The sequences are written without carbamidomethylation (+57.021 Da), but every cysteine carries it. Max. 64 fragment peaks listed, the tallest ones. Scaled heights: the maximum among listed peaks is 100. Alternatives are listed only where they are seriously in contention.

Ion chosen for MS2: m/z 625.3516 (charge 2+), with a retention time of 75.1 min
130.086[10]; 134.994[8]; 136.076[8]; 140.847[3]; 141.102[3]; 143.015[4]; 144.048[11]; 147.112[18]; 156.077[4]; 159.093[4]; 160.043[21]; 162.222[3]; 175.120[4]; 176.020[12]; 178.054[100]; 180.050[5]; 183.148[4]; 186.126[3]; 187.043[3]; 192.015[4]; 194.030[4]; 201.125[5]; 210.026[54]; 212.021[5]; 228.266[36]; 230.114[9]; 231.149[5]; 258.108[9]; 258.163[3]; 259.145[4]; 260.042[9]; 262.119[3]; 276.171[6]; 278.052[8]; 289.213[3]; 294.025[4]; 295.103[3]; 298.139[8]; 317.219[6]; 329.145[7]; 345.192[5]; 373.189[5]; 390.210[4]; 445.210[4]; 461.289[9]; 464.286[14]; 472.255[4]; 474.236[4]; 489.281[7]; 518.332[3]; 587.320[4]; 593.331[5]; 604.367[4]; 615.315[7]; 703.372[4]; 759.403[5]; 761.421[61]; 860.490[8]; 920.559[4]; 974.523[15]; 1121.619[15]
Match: KFNVPAEFGLK
Conf.: 0.99
Elemental formula: C60H92N14O15
Theoretical neutral mass: 1248.6867 Da
Mass error: +1.6 ppm
Intensity explained: 35%
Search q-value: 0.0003
Precursor neutral mass: 1248.689 Da
Fragment ions:
761.421	y7
147.112	y1
974.523	y9
1121.619	y10
464.286	y4
130.086	y1-NH3
461.289	a4
860.490	y8
298.139	internal PAE
489.281	b4
615.315	internal PAEFGL
276.171	b2
317.219	y3
373.189	b3-NH3
593.331	y5
445.210	internal PAEF
472.255	b4-NH3
390.210	b3
259.145	b2-NH3
258.163	b2-H2O

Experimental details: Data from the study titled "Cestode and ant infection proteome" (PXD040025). Sample organism: Temnothorax nylanderi. For digestion, trypsin was used. Instrument = Q Exactive HF; fragmentation = HCD.